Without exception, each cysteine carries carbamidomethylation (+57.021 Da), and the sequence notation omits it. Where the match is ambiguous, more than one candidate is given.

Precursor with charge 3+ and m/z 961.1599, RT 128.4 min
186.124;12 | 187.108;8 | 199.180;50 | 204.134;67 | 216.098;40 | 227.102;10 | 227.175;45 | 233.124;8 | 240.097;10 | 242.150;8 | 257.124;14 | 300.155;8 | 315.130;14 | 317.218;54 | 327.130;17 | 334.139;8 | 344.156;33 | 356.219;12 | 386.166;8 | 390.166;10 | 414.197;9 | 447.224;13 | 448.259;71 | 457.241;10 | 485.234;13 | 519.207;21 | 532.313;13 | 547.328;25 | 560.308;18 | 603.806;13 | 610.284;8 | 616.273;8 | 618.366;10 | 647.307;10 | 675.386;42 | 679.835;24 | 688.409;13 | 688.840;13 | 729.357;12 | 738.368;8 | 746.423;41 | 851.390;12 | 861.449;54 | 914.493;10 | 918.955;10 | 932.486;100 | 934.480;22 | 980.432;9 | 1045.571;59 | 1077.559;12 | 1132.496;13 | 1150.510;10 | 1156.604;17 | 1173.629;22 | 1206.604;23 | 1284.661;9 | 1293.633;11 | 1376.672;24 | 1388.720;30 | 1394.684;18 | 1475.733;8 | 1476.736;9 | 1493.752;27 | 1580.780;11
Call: ILEGFKPEYESTVSQQLADAGAVMLGK (confidence 0.99)
Modified residues: none
Molecular formula: C128H205N31O42S
Share of listed intensity explained: 86%
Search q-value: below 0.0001
Source protein: Glutamyl-tRNA(Gln) amidotransferase subunit A (gatA, Q5LP80)
Location: 95-121
Organism: Ruegeria pomeroyi
Precursor neutral mass: 2880.458 Da
Residues the ladder does not order: G4-F5, P7-E8, G26-K27
Fragment annotation: 204.134 -> y2, 317.218 -> y3, 448.259 -> y4, 547.328 -> y5, 618.366 -> y6, 675.386 -> y7, 746.423 -> y8, 861.449 -> y9, 932.486 -> y10, 1045.571 -> y11, 1173.629 -> y12, 1388.720 -> y14, 227.175 -> b2, 356.219 -> b3, 560.308 -> b5, 688.409 -> b6, 914.493 -> b8, 1077.559 -> b9, 1206.604 -> b10, 603.806 -> b10++, 1293.633 -> b11, 1394.684 -> b12, 1493.752 -> b13, 1580.780 -> b14, 918.955 -> b16++, 186.124 -> y2-H2O, 187.108 -> y2-NH3, 1156.604 -> y12-NH3, 1284.661 -> y13-NH3, 1376.672 -> b12-H2O, 688.840 -> b12-H2O++, 1475.733 -> b13-H2O, 1476.736 -> b13-NH3, 738.368 -> b13-H2O++, 199.180 -> a2, 532.313 -> a5, 216.098 -> internal SQ, 227.102 -> internal PE, 242.150 -> internal QL, 257.124 -> internal QQ, 300.155 -> internal LEG, 315.130 -> internal ADAG, 334.139 -> internal EGF, 344.156 -> internal SQQ, 390.166 -> internal PEY, 447.224 -> internal LEGF, 457.241 -> internal SQQL, 519.207 -> internal PEYE

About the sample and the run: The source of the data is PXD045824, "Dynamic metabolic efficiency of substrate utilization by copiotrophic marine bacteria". Organisms in this study: Alteromonas macleodii and Ruegeria pomeroyi DSS-3. Recorded for this sample: strain: DSS-3; material: cells; medium: acetate. The protease used was trypsin. What were the spectra measured on? Orbitrap Fusion.